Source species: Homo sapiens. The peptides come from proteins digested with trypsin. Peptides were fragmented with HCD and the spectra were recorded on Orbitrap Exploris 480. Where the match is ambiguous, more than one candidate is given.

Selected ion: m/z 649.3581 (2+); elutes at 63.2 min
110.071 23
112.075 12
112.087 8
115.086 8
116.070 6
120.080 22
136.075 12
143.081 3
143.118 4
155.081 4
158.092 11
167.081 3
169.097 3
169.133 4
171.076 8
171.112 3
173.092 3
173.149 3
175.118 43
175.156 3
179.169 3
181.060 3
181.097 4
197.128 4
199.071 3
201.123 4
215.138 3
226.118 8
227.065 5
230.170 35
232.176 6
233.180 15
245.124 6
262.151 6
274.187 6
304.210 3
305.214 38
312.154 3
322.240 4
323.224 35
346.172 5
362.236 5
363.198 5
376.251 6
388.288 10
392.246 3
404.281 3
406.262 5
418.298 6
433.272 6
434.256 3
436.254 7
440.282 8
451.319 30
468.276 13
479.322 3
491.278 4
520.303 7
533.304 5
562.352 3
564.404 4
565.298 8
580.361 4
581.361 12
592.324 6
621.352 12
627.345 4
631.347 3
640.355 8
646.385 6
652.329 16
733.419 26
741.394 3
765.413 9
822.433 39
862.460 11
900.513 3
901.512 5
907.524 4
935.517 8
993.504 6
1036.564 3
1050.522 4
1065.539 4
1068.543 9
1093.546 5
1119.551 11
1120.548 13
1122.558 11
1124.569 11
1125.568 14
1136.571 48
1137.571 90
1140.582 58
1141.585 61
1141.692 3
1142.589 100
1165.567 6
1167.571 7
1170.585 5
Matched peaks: 175.118 is y1 | 262.151 is y2 | 363.198 is y3 | 533.304 is y5 | 646.385 is y6 | 733.419 is y7 | 862.460 is y8 | 436.254 is b1 | 565.298 is b2 | 652.329 is b3 | 765.413 is b4 | 822.433 is b5 | 935.517 is b6 | 1036.564 is b7 | 158.092 is y1-NH3 | 245.124 is y2-NH3 | 346.172 is y3-NH3 | 907.524 is a6 | 640.355 is prec-H2O²⁺ | 112.087 is imm. R-NH3 | 305.214 is tag ion
Assignment: [TMTpro]-MESLGITSR
Posterior probability: 99%
Mods: a TMTpro tag on the N-terminus; Calculated monoisotopic mass: 1296.7032 Da; Mass error: -1.2 ppm; Backbone bonds with an ion: 8 of 8; Measured neutral mass: 1296.702 Da; Order not fixed by the main ion series: none